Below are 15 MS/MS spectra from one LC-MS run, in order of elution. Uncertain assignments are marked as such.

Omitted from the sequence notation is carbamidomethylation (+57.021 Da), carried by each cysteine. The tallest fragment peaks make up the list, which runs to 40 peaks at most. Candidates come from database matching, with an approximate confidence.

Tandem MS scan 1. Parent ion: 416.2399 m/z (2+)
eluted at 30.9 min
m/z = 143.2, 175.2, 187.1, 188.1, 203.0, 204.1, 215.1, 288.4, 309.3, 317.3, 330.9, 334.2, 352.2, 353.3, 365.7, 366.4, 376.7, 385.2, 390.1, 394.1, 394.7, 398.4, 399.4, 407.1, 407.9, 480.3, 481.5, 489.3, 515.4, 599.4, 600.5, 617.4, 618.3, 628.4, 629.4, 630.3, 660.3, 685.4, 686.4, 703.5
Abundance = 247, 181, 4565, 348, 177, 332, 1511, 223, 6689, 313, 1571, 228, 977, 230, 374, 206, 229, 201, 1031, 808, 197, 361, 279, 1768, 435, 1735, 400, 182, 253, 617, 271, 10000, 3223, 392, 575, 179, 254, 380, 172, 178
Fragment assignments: 204.1 [y2 +GK], 317.3 [y3 +L], 480.3 [y4 +Y], 617.4 [y5 +H], 309.3 [y5²⁺], 365.7 [y6²⁺ +I], 215.1 [b2 +TI], 352.2 [b3 +H], 515.4 [b4 +Y], 628.4 [b5 +L], 685.4 [b6 +G], 334.2 [b3-H2O], 187.1 [a2], 407.1 [precursor-H2O²⁺], 353.3 [b3 isotope], 618.3 [y5 isotope], 686.4 [b6 isotope]
Proposed peptide: TIHYLGK
ID confidence: 99%
Not ruled out: none found
Calculated monoisotopic mass: 830.4650 Da
Share of listed intensity explained: 78%
Cleavages seen: 6 of 6

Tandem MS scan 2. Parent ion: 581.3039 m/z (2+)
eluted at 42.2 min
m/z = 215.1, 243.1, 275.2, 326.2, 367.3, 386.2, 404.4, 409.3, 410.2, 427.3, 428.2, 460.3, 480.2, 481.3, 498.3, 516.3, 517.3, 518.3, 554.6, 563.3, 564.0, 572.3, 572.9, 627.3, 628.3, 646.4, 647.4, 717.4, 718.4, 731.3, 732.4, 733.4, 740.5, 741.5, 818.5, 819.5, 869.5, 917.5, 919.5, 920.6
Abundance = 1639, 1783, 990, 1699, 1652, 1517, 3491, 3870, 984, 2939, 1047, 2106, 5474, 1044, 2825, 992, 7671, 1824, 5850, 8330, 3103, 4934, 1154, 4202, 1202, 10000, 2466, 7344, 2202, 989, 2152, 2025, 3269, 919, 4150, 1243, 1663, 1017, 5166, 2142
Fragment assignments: 275.2 [y2 +QK], 404.4 [y3 +E], 517.3 [y4 +I], 646.4 [y5 +E], 717.4 [y6 +A], 818.5 [y7 +T], 919.5 [y8 +T], 460.3 [y8²⁺], 243.1 [b2 +EL], 516.3 [b5 +TTA], 386.2 [y3-H2O], 326.2 [b3-H2O], 427.3 [b4-H2O], 498.3 [b5-H2O], 627.3 [b6-H2O], 740.5 [b7-H2O], 869.5 [b8-H2O], 215.1 [a2], 572.3 [precursor-H2O²⁺], 428.2 [b4-H2O isotope], 518.3 [y4 isotope], 647.4 [y5 isotope], 718.4 [y6 isotope], 741.5 [b7-H2O isotope], 819.5 [y7 isotope], 920.6 [y8 isotope]
Proposed peptide: ELTTAEIEQK
ID confidence: 99%
Not ruled out: none found
Calculated monoisotopic mass: 1160.5925 Da
Share of listed intensity explained: 67%
Cleavages seen: 7 of 9

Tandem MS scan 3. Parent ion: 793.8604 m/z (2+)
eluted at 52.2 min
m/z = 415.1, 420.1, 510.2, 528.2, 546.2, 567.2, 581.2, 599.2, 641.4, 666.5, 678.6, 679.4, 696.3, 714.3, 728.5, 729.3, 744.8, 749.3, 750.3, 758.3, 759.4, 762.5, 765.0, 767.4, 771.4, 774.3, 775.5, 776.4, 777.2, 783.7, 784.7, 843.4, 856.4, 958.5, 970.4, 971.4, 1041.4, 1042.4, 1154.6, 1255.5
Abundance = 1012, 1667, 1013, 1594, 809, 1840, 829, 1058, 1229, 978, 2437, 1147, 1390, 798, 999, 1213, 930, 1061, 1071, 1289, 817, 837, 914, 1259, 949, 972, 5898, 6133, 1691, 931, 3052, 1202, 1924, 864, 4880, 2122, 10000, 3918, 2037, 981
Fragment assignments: 420.1 [y4], 567.2 [y5 +F], 696.3 [y6 +E], 856.4 [y7 +C], 970.4 [y8 +N], 1041.4 [y9 +A], 1154.6 [y10 +I], 1255.5 [y11 +T], 546.2 [b5], 415.1 [b4-H2O], 528.2 [b5-H2O], 599.2 [b6-H2O], 714.3 [b7-NH3], 784.7 [precursor-H2O²⁺], 971.4 [y8 isotope], 1042.4 [y9 isotope]
Proposed peptide: TETTIANCEFSTGR
ID confidence: 99%
Not ruled out: none found
Calculated monoisotopic mass: 1585.7042 Da
Share of listed intensity explained: 52%
Cleavages seen: 8 of 13

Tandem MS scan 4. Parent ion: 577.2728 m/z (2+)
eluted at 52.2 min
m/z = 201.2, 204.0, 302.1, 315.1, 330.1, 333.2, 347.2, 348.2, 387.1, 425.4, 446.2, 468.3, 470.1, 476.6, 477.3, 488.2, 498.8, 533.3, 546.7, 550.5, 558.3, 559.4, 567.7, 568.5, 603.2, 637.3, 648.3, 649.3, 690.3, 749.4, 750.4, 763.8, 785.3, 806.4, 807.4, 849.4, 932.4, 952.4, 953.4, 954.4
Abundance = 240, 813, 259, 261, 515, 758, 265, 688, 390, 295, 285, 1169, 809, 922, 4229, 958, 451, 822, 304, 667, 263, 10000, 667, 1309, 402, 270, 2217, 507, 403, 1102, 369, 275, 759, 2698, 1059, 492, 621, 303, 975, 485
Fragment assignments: 204.0 [y2 +GK], 333.2 [y3 +E], 446.2 [y4 +L], 533.3 [y5 +S], 648.3 [y6 +D], 749.4 [y7 +T], 806.4 [y8 +G], 953.4 [y9 +F], 477.3 [y9²⁺], 201.2 [b2 +EA], 348.2 [b3 +F], 315.1 [y3-H2O], 468.3 [y9-H2O²⁺], 330.1 [b3-H2O], 387.1 [b4-H2O], 488.2 [b5-H2O], 603.2 [b6-H2O], 690.3 [b7-H2O], 932.4 [b9-H2O], 568.5 [precursor-H2O²⁺], 649.3 [y6 isotope], 750.4 [y7 isotope], 807.4 [y8 isotope], 954.4 [y9 isotope]
Proposed peptide: EAFGTDSLEGK
ID confidence: 99%
Not ruled out: none found
Calculated monoisotopic mass: 1152.5299 Da
Share of listed intensity explained: 58%
Cleavages seen: 8 of 10

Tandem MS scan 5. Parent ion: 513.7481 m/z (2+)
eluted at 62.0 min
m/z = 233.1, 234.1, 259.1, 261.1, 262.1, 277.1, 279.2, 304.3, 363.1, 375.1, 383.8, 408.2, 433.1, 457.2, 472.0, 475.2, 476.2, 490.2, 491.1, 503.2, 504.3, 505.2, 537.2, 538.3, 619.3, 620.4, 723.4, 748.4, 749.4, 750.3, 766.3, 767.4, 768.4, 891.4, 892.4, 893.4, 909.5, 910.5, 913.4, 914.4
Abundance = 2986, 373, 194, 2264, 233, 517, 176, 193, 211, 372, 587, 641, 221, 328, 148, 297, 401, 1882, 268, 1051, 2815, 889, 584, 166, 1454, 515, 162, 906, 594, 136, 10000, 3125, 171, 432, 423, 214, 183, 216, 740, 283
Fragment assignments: 433.1 [y3 +EER], 490.2 [y4 +G], 619.3 [y5 +E], 766.3 [y6 +F], 383.8 [y6²⁺], 913.4 [y7 +F], 457.2 [y7²⁺], 261.1 [b2 +IF], 408.2 [b3 +F], 537.2 [b4 +E], 723.4 [b6 +GE], 748.4 [y6-H2O], 233.1 [a2], 491.1 [y4 isotope], 538.3 [b4 isotope], 620.4 [y5 isotope], 767.4 [y6 isotope], 914.4 [y7 isotope]
Proposed peptide: IFFEGEER
ID confidence: 99%
Not ruled out: none found
Calculated monoisotopic mass: 1025.4818 Da
Share of listed intensity explained: 73%
Cleavages seen: 6 of 7

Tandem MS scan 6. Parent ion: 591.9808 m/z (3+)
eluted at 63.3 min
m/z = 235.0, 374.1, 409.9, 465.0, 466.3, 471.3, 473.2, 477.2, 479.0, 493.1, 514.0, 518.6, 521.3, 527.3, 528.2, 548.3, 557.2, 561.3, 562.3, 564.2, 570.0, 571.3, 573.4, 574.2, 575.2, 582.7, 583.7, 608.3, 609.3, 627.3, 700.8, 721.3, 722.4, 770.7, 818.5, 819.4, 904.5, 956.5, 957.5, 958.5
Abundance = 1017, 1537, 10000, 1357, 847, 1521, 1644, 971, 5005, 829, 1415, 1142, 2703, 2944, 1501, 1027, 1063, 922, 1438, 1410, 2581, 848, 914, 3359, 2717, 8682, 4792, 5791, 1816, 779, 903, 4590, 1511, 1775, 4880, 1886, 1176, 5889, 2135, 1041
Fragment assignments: 374.1 [y3 +AQR], 521.3 [y4 +F], 608.3 [y5 +S], 721.3 [y6 +L], 818.5 [y7 +P], 409.9 [y7²⁺], 466.3 [y8²⁺ +I], 770.7 [y13²⁺], 235.0 [b2 +AY], 471.3 [b4 +VH], 956.5 [b8], 479.0 [b8²⁺], 527.3 [b9²⁺ +P], 627.3 [b11²⁺ +LS], 700.8 [b12²⁺ +F], 609.3 [y5 isotope], 722.4 [y6 isotope], 819.4 [y7 isotope], 957.5 [b8 isotope]
Proposed peptide: AYVHKEDIPLSFAQR
ID confidence: 99%
Not ruled out: none found
Calculated monoisotopic mass: 1772.9210 Da
Share of listed intensity explained: 58%
Cleavages seen: 8 of 14

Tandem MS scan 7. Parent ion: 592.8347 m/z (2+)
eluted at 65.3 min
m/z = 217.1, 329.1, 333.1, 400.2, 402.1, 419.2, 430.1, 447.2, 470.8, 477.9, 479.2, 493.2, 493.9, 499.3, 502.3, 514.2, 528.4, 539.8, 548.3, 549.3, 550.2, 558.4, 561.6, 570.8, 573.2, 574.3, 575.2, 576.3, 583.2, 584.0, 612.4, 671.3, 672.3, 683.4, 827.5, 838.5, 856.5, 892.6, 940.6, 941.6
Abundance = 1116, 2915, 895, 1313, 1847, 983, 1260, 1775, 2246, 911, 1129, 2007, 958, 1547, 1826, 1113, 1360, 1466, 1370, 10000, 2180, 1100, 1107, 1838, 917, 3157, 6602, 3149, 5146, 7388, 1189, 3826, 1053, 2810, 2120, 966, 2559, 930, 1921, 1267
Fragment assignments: 329.1 [y3 +GPR], 400.2 [y4 +A], 499.3 [y5 +V], 612.4 [y6 +I], 683.4 [y7 +A], 502.3 [b5], 573.2 [b6 +A], 856.5 [b9 +IVA], 838.5 [b9-H2O], 584.0 [precursor-H2O²⁺]
Proposed peptide: ATESLAIVAGPR
ID confidence: 90%
Not ruled out: none found
Calculated monoisotopic mass: 1183.6561 Da
Share of listed intensity explained: 26%
Cleavages seen: 5 of 11

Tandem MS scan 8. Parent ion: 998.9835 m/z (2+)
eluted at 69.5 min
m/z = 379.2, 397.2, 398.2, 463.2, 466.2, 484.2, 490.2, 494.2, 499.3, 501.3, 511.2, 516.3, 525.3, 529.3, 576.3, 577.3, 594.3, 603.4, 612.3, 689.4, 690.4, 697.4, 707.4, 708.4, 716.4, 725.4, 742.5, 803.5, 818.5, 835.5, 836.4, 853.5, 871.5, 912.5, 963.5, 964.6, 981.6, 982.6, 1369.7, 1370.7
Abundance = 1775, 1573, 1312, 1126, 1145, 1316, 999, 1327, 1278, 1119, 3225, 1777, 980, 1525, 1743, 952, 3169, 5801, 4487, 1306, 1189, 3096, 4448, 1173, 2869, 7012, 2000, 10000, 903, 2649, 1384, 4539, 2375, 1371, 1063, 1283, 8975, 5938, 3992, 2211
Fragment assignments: 707.4 [y6], 1369.7 [y12], 725.4 [b6], 689.4 [y6-H2O], 697.4 [a6], 1370.7 [y12 isotope]
Proposed peptide: WAEKLPDIAEHASNMER
ID confidence: 55%
Not ruled out: none found

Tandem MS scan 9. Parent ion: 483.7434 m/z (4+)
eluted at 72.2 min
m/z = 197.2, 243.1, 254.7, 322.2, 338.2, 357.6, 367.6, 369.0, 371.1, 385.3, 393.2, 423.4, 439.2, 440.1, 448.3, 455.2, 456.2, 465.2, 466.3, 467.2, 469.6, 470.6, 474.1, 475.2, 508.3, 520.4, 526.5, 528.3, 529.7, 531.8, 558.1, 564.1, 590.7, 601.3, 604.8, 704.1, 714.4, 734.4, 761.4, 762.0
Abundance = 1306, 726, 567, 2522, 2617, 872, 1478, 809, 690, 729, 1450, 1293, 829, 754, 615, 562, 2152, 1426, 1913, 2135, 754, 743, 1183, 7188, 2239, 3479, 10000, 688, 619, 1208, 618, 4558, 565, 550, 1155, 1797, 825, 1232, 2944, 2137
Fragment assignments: 322.2 [y2 +FR], 393.2 [y3 +A], 197.2 [y3²⁺], 508.3 [y4 +D], 254.7 [y4²⁺], 734.4 [y6 +PE], 526.5 [y13³⁺], 564.1 [y14³⁺ +L], 243.1 [b2 +EI], 475.2 [b8²⁺], 520.4 [y13-H2O³⁺], 338.2 [b3-H2O], 467.2 [b4-H2O], 761.4 [b13-H2O²⁺], 367.6 [y6²⁺ or y9³⁺]
Proposed peptide: EILEGKYDHIPEDAFR
ID confidence: 99%
Not ruled out: none found
Calculated monoisotopic mass: 1930.9425 Da
Share of listed intensity explained: 64%
Cleavages seen: 7 of 15

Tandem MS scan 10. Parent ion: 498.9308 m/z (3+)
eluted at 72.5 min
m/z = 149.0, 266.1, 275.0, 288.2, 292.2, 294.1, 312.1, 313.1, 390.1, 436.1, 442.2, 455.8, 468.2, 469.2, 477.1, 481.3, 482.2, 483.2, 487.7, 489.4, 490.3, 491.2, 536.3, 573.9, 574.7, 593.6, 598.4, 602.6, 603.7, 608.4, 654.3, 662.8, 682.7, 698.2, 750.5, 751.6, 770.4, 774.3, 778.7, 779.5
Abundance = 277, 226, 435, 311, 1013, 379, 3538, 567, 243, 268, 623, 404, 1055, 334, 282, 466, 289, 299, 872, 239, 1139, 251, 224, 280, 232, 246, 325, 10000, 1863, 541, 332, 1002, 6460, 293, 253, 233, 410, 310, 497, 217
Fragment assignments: 608.4 [y5], 602.6 [y12²⁺], 682.7 [y13²⁺ +C], 292.2 [b2 +MC], 774.3 [b8]
Proposed peptide: MCGPTGIGILYGKK
ID confidence: 99%
Not ruled out: none found
Calculated monoisotopic mass: 1493.7734 Da
Share of listed intensity explained: 49%
Cleavages seen: 4 of 13

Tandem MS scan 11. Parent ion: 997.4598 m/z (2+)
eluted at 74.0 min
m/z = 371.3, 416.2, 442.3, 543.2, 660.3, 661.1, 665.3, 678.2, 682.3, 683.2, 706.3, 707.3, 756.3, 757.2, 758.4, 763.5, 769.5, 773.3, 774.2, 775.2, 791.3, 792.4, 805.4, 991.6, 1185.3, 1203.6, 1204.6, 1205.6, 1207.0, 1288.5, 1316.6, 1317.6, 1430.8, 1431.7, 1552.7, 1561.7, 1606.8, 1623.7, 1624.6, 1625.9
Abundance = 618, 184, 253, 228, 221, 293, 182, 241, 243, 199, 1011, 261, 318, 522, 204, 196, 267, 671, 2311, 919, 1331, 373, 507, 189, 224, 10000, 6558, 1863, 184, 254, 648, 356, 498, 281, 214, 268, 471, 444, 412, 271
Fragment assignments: 371.3 [y3 +PVR], 442.3 [y4 +A], 543.2 [y5 +T], 706.3 [y6 +Y], 805.4 [y7 +V], 991.6 [y9 +GE], 1203.6 [y11 +PD], 1316.6 [y12 +I], 1430.8 [y13 +N], 1561.7 [y14 +M], 678.2 [b6], 791.3 [b7 +I], 1288.5 [b12], 1552.7 [b14 +YT], 1623.7 [b15 +A], 416.2 [b4-NH3], 660.3 [b6-H2O], 661.1 [b6-NH3], 773.3 [b7-H2O], 774.2 [b7-NH3], 1606.8 [b15-NH3], 707.3 [y6 isotope], 775.2 [b7-NH3 isotope], 792.4 [b7 isotope], 1204.6 [y11 isotope], 1317.6 [y12 isotope], 1431.7 [y13 isotope], 1624.6 [b15 isotope]
Proposed peptide: CSGQMNIPDGEVYTAPVR
ID confidence: 99%
Not ruled out: none found
Calculated monoisotopic mass: 1992.9033 Da
Share of listed intensity explained: 87%
Cleavages seen: 10 of 17

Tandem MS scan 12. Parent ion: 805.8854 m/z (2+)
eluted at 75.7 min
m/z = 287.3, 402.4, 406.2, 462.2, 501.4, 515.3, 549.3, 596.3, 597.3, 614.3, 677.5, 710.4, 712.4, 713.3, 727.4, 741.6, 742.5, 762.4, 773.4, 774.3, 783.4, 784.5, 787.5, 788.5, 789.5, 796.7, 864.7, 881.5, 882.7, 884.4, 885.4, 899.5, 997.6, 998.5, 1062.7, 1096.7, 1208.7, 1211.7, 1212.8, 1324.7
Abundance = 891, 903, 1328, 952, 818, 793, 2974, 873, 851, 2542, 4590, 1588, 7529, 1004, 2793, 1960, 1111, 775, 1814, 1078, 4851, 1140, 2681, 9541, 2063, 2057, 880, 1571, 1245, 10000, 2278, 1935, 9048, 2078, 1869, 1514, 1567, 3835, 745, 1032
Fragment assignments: 462.2 [y4], 549.3 [y5 +S], 712.4 [y6 +Y], 783.4 [y7 +A], 884.4 [y8 +T], 997.6 [y9 +I], 1096.7 [y10 +V], 1211.7 [y11 +D], 1324.7 [y12 +I], 287.3 [b3 +NGD], 515.3 [b5 +ID], 614.3 [b6 +V], 727.4 [b7 +I], 899.5 [b9 +TA], 596.3 [b6-H2O], 710.4 [b7-NH3], 881.5 [b9-H2O], 713.3 [y6 isotope], 784.5 [y7 isotope], 885.4 [y8 isotope], 998.5 [y9 isotope], 1212.8 [y11 isotope]
Proposed peptide: NGDIDVITAYSTDAR
ID confidence: 99%
Not ruled out: none found
Calculated monoisotopic mass: 1609.7584 Da
Share of listed intensity explained: 63%
Cleavages seen: 9 of 14

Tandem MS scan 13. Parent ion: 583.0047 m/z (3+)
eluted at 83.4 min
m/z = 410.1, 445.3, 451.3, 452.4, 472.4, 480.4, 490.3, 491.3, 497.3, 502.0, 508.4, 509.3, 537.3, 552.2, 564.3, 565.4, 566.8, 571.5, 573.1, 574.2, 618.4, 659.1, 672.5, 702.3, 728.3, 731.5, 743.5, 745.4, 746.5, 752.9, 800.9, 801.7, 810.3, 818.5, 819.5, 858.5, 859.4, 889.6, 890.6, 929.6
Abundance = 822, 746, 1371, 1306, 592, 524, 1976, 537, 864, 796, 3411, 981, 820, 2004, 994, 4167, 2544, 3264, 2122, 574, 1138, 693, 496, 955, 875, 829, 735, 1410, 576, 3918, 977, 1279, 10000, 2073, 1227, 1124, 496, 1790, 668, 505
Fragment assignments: 490.3 [y4], 618.4 [y5 +K], 731.5 [y6 +L], 818.5 [y7 +S], 889.6 [y8 +A], 445.3 [y8²⁺], 537.3 [y10²⁺ +AL], 702.3 [y13²⁺ +SLE], 752.9 [y14²⁺ +T], 810.3 [y15²⁺ +D], 745.4 [b7], 858.5 [b8 +L], 929.6 [b9 +A], 565.4 [b11²⁺ +SL], 743.5 [y14-H2O²⁺], 728.3 [b7-NH3], 800.9 [b15²⁺ or y15-H2O²⁺], 491.3 [y4 isotope], 746.5 [b7 isotope], 819.5 [y7 isotope], 859.4 [b8 isotope], 890.6 [y8 isotope]
Proposed peptide: KDTSLEALASLKPVFK
ID confidence: 99%
Not ruled out: none found
Calculated monoisotopic mass: 1745.9927 Da
Share of listed intensity explained: 60%
Cleavages seen: 10 of 15

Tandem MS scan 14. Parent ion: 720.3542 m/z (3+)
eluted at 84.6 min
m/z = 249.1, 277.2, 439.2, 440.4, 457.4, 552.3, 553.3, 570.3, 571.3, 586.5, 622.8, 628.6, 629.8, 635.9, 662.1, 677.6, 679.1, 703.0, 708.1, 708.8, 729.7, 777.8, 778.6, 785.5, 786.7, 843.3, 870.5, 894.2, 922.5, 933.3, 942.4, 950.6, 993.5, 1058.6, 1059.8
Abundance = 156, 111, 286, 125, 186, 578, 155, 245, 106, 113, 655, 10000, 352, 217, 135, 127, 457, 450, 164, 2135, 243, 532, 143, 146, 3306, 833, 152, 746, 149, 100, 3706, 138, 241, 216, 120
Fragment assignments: 679.1 [y12²⁺], 729.7 [y13²⁺ +T], 786.7 [y14²⁺ +N], 843.3 [y15²⁺ +L], 942.4 [y17²⁺ +PT], 628.6 [y17³⁺]
Proposed peptide: EFPTLNTSIDDATEEVIHK
ID confidence: 90%
Not ruled out: none found
Calculated monoisotopic mass: 2158.0430 Da
Share of listed intensity explained: 67%
Cleavages seen: 5 of 18

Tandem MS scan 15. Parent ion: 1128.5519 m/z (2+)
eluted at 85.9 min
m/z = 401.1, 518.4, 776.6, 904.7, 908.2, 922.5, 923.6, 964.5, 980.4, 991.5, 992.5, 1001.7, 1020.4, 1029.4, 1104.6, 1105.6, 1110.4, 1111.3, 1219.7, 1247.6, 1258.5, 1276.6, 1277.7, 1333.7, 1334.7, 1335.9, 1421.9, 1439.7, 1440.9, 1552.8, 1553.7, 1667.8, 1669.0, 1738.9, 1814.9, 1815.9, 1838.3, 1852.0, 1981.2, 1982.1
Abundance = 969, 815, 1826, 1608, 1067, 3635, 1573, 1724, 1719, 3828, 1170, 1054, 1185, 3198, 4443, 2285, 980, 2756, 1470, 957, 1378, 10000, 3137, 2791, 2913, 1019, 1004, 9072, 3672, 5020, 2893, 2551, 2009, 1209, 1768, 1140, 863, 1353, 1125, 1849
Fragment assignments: 518.4 [y4], 904.7 [y7 +KEE], 991.5 [y8 +S], 1104.6 [y9 +L], 1219.7 [y10 +D], 1276.6 [y11 +G], 1439.7 [y12 +Y], 1552.8 [y13 +L], 1667.8 [y14 +D], 1814.9 [y15 +F], 908.2 [y15²⁺], 964.5 [y16²⁺ +L], 1029.4 [y17²⁺ +E], 980.4 [b8], 1738.9 [b15], 1852.0 [b16 +L], 1981.2 [b17 +E], 1247.6 [b11-H2O], 1334.7 [b12-H2O], 992.5 [y8 isotope], 1105.6 [y9 isotope], 1277.7 [y11 isotope], 1335.9 [b12-H2O isotope], 1553.7 [y13 isotope], 1669.0 [y14 isotope], 1815.9 [y15 isotope]
Proposed peptide: AQELFDLYGDLSKEELEEK
ID confidence: 99%
Not ruled out: none found
Calculated monoisotopic mass: 2255.0845 Da
Share of listed intensity explained: 73%
Cleavages seen: 14 of 18

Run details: Sample organism: Thermaerobacillus caldiproteolyticus. Secreted proteases of a thermophilic deep-sea hydrothermal vent bacterium were surveyed to understand its role in organic nitrogen degradation. The strain was grown in casein medium and the culture supernatant proteome was analysed in a single run. Experimental condition: strain: 1A02591; material: culture supernatant (secretome); medium: casein medium (0.3% casein, 0.2% yeast extract, artificial seawater, pH 7.5); time: 12 h growth at 55°C; extract: TCA/acetone precipitated proteins, trypsin digest; genome: JAEILW000000000. Digestion protease: trypsin. The spectra come from LTQ Orbitrap Elite, and fragmentation was by CID. Expect fragment mass errors of up to 0.5 m/z.